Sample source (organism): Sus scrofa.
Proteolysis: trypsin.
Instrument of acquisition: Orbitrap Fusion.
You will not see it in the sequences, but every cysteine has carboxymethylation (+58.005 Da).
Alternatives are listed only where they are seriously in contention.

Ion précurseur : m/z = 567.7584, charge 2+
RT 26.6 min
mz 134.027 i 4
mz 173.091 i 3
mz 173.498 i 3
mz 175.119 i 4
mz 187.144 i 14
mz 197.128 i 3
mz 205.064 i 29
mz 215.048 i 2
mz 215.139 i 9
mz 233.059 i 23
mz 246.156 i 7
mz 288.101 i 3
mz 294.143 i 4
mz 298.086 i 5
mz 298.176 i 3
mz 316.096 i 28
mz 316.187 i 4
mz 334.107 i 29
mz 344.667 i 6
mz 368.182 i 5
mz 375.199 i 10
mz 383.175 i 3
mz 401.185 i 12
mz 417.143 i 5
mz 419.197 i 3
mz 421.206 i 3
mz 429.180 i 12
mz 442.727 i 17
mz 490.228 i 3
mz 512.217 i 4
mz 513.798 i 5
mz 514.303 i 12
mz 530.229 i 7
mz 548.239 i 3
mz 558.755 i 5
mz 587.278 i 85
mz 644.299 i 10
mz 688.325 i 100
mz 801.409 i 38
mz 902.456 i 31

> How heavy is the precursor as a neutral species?
The calculation (m/z − 1.00728) × 2 returns 1133.502 Da.

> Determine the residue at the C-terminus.
R (arginine).

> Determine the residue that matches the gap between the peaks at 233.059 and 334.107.
The step is 101.048; threonine (T) has residue mass 101.048 and matches it.

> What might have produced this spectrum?
CATITPDEAR
Est. probability: 0.99

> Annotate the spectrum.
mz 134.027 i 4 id a1
mz 173.091 i 3 id internal AT
mz 173.498 i 3 id unknown
mz 175.119 i 4 id y1
mz 187.144 i 14 id internal TI-CO
mz 197.128 i 3 id internal TI-H2O
mz 205.064 i 29 id a2
mz 215.048 i 2 id b2-H2O
mz 215.139 i 9 id internal TI
mz 233.059 i 23 id b2
mz 246.156 i 7 id y2
mz 288.101 i 3 id unknown
mz 294.143 i 4 id y5 2+
mz 298.086 i 5 id unknown
mz 298.176 i 3 id internal TIT-H2O
mz 316.096 i 28 id b3-H2O
mz 316.187 i 4 id internal TIT
mz 334.107 i 29 id b3
mz 344.667 i 6 id y6 2+
mz 368.182 i 5 id unknown
mz 375.199 i 10 id y3
mz 383.175 i 3 id unknown
mz 401.185 i 12 id unknown
mz 417.143 i 5 id unknown
mz 419.197 i 3 id unknown
mz 421.206 i 3 id unknown
mz 429.180 i 12 id b4-H2O
mz 442.727 i 17 id y8-H2O 2+
mz 490.228 i 3 id y4
mz 512.217 i 4 id unknown
mz 513.798 i 5 id unknown
mz 514.303 i 12 id unknown
mz 530.229 i 7 id b5-H2O
mz 548.239 i 3 id b5
mz 558.755 i 5 id precursor-H2O 2+
mz 587.278 i 85 id y5
mz 644.299 i 10 id unknown
mz 688.325 i 100 id y6
mz 801.409 i 38 id y7
mz 902.456 i 31 id y8